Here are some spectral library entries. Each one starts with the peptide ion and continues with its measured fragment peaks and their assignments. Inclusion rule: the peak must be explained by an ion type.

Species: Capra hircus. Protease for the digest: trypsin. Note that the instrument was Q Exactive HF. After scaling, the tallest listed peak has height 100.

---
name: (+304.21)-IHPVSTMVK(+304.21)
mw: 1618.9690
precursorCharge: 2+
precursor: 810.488
masses: [110.071,169.134,197.129,235.119,284.160,305.209,334.187,376.240,385.207,390.299,418.294,451.315,461.278,516.248,527.358,550.383,555.352,592.839,615.312,652.407,681.426,723.478,751.469,782.471,869.505,968.569,1065.624,1169.648,1184.679,1202.690]
heights: [20,10,6,13,6,29,3,6,6,19,100,31,6,6,34,13,46,9,5,4,8,4,4,6,18,6,30,4,8,7]
label: ["H immonium","internal PV-CO","internal PV","internal HP","internal PVS","tag ion","internal HPV","b4²⁺","internal PVST","a1","b1","y1","b6-H2O²⁺","internal PVSTM","a2","y2","b2","y8-H2O²⁺","internal PVSTMV","b3","y3","a4","b4","y4","y5","y6","y7","b8","y8-H2O","y8"]
ID confidence: 99%

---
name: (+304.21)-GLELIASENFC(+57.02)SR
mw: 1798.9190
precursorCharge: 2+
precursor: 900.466
masses: [158.093,175.119,362.228,447.318,475.319,604.357,683.296,717.442,830.521,970.404,1083.491,1196.578,1325.620,1438.713]
heights: [25,76,100,23,30,90,43,54,33,59,34,53,32,28]
label: ["y1-NH3","y1","b1","a2","b2","b3","y5","b4","b5","y8","y9","y10","y11","y12"]
ID confidence: 99%

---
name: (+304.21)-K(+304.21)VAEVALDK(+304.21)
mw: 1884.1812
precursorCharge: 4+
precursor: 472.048
masses: [102.055,201.087,300.156,305.209,369.256,418.791,451.315,454.309,518.830,566.342,568.366,603.885,679.434,732.451]
heights: [15,5,4,17,62,43,34,46,100,29,22,8,6,6]
label: ["E immonium","internal AE","internal VAE","tag ion","b1²⁺","b2²⁺","y1","b3²⁺","b4²⁺","y2","b5²⁺","b6²⁺","y3","y4-H2O"]
ID confidence: 99%

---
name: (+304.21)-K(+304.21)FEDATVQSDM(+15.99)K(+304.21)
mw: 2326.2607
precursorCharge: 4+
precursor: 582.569
masses: [101.071,102.055,267.680,299.680,369.257,442.792,451.312,507.311,534.352,564.824,598.356,600.345,641.861,650.871,736.410,800.408]
heights: [27,24,8,10,46,18,46,18,12,100,9,31,63,26,12,8]
label: ["Q immonium","E immonium","y2-CH4SO²⁺","y2²⁺","b1²⁺","b2²⁺","y1","b3²⁺","y2-CH4SO","b4²⁺","y2","b5²⁺","b6-H2O²⁺","b6²⁺","y4-CH4SO","y4"]
ID confidence: 99%

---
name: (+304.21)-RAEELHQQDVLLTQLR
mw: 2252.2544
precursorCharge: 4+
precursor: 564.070
masses: [101.071,110.071,158.092,175.119,230.113,271.176,288.202,331.198,347.529,390.216,395.720,399.234,416.262,432.902,452.261,471.244,517.309,520.791,584.821,630.393,661.390,697.850,706.364,743.477,762.439,790.431,842.555,875.521,886.487,903.515,957.572,1040.582,1085.630]
heights: [30,100,5,14,6,5,3,5,5,14,33,4,4,5,28,26,20,23,10,26,4,6,14,23,5,25,9,9,3,25,8,5,4]
label: ["Q immonium","H immonium","y1-NH3","y1","internal TQ","y2-NH3","y2","b3²⁺","b6³⁺","b7³⁺","b4²⁺","y3-NH3","y3","b8³⁺","b5²⁺","b9³⁺","y4","b6²⁺","b7²⁺","y5","b3","b9-NH3²⁺","b9²⁺","y6","a4","b4","y7","a5","b5-NH3","b5","y8","b6","y9"]
ID confidence: 99%